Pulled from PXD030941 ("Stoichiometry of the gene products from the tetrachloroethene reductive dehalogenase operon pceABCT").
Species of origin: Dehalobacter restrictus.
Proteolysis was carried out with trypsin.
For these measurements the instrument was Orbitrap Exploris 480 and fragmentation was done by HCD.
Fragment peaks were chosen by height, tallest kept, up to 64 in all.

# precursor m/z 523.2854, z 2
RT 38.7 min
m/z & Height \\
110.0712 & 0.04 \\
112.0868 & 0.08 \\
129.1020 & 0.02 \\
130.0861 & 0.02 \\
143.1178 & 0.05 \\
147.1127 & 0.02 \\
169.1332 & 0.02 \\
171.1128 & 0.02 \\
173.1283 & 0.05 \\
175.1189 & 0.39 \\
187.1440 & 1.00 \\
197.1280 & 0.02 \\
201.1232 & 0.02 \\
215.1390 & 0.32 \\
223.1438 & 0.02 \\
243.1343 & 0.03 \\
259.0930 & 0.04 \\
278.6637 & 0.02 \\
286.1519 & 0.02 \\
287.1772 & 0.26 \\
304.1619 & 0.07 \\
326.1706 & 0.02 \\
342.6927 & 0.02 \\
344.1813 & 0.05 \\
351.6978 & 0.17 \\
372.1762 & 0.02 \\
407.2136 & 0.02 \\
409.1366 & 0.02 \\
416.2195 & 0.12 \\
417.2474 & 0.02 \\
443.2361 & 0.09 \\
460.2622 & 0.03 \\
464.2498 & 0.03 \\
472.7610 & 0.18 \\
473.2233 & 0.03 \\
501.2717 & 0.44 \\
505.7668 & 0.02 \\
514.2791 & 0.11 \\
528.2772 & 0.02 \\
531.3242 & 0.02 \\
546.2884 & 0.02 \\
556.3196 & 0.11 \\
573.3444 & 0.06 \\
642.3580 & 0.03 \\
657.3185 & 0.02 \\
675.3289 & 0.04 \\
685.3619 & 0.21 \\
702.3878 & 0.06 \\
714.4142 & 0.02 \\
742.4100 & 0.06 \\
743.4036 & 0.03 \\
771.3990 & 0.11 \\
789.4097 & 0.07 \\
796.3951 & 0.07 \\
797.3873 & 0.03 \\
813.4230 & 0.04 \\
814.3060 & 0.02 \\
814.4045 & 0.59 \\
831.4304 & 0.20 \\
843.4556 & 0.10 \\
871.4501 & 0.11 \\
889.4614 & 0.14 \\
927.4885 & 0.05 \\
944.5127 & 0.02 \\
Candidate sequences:
1) TLEEIRER (prob. 0.99)
Mods: none
Formula: C43H76N14O16
Theoretical neutral mass: 1044.5564 Da
Intensity explained: 78%
Bond coverage: 7 of 7
Precursor neutral mass: 1044.556 Da
Residues whose order the peaks leave open: none
Fragment annotation: 112.0868 imm. R-NH3; 175.1189 y(1); 187.1440 a(2); 197.1280 b(2)-H2O; 215.1390 b(2); 243.1343 internal LE; 259.0930 internal EE; 278.6637 y(4)-NH3 2+; 286.1519 y(2)-H2O; 287.1772 y(4) 2+; 304.1619 y(2); 326.1706 b(3)-H2O; 342.6927 y(5)-H2O 2+; 344.1813 b(3); 351.6978 y(5) 2+; 372.1762 internal LEE; 407.2136 y(6)-H2O 2+; 416.2195 y(6) 2+; 443.2361 y(3)-NH3; 460.2622 y(3); 464.2498 y(7)-NH3 2+; 472.7610 y(7) 2+; 473.2233 b(4); 514.2791 prec-H2O 2+; 528.2772 internal EEIR; 556.3196 y(4)-NH3; 573.3444 y(4); 685.3619 y(5)-NH3; 702.3878 y(5); 714.4142 a(6); 742.4100 b(6); 813.4230 y(6)-H2O; 814.4045 y(6)-NH3; 831.4304 y(6); 843.4556 a(7); 871.4501 b(7); 927.4885 y(7)-NH3; 944.5127 y(7)